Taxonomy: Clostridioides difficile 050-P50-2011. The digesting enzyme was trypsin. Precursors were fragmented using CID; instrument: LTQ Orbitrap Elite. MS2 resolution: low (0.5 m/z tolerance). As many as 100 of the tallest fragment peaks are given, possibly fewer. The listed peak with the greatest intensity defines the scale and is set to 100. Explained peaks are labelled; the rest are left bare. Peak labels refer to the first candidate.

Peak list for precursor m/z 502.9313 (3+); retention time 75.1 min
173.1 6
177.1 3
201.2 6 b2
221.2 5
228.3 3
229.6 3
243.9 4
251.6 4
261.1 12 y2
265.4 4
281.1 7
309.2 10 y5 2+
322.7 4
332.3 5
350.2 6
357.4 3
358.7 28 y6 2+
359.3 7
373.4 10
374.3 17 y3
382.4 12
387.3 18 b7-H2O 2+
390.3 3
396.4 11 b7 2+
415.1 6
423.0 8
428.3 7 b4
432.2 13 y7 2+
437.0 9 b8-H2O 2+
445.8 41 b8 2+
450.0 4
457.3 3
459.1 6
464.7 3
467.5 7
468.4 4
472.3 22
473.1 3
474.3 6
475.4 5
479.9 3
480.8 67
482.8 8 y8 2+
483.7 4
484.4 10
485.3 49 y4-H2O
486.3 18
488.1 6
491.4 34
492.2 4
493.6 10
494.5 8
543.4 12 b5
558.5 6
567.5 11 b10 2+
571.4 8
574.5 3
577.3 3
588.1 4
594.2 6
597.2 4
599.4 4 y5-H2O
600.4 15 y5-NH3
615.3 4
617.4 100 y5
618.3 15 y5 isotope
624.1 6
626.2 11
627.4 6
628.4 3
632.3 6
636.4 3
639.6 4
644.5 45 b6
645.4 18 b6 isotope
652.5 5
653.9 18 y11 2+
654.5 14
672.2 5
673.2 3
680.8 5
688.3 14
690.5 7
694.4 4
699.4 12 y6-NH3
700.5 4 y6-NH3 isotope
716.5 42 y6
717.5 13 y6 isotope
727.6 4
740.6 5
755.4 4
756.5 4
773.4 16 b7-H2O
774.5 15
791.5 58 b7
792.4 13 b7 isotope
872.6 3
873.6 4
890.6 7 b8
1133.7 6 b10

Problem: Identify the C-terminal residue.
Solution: K = lysine.

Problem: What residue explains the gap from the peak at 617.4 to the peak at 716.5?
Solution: The gap comes to 99.1. The residue that fits is valine (V), residue mass 99.1.

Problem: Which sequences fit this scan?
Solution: SLNLDTFVNELNK (0.99)

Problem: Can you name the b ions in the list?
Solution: b2, b4, b5, b6, b7, b8 and b10.

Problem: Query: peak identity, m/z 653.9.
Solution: m/z 653.9: y11 2+, the last 11 residues (NLDTFVNELNK), charge 2+.